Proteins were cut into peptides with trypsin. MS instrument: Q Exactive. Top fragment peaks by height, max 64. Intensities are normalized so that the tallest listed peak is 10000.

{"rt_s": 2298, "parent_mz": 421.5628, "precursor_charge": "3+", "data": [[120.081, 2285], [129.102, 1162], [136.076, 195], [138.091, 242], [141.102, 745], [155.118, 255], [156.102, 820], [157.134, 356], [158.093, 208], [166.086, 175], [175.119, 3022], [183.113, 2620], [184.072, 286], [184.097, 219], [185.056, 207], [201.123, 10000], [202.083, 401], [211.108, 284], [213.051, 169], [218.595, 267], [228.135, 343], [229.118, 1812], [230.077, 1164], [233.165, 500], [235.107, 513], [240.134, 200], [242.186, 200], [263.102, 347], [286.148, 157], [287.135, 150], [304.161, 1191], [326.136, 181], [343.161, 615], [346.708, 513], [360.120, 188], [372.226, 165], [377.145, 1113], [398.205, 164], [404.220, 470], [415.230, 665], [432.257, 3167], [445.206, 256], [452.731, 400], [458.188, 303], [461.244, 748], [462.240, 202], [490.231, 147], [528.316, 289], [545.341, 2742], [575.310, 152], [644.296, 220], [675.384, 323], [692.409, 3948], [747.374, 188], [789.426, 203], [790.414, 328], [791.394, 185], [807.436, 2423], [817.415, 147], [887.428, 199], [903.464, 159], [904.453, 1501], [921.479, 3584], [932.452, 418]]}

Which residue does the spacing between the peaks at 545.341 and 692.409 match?
The interval measures 147.068 and matches phenylalanine (F), residue mass 147.068.

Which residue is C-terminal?
R = arginine.

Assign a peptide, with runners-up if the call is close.
LDINDFIKER, probability 99%

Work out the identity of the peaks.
{"120.081": "immonium F", "158.093": "y1-NH3", "175.119": "y1", "201.123": "a2", "202.083": "int ND-CO", "211.108": "b2-H2O", "228.135": "int IN", "229.118": "b2", "230.077": "int ND", "235.107": "int DF-CO", "242.186": "int IK", "263.102": "int DF", "286.148": "y2-H2O", "287.135": "y2-NH3", "304.161": "y2", "343.161": "int DIN", "346.708": "y5 2+", "377.145": "int NDF", "404.220": "y6 2+", "415.230": "y3-NH3", "432.257": "y3", "452.731": "y7-NH3 2+", "458.188": "int DIND", "461.244": "y7 2+", "490.231": "int INDF", "528.316": "y4-NH3", "545.341": "y4", "675.384": "y5-NH3", "692.409": "y5", "789.426": "y6-H2O", "790.414": "y6-NH3", "807.436": "y6", "903.464": "y7-H2O", "904.453": "y7-NH3", "921.479": "y7"}

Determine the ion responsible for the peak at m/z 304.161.
The signal at m/z 304.161 corresponds to y2, namely the last 2 residues (ER), charge 1+.

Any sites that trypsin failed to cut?
Cleavage did not occur after K8; the total is 1.

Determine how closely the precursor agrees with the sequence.
The mass error is -0.1 ppm, as the calculated m/z is 421.5628.

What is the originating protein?
Serine--tRNA ligase, cytoplasmic (AA0117_g4005, A0A177DJ27, Alternaria alternata), residues 2 to 11; it is shared, with other genes numbering 1.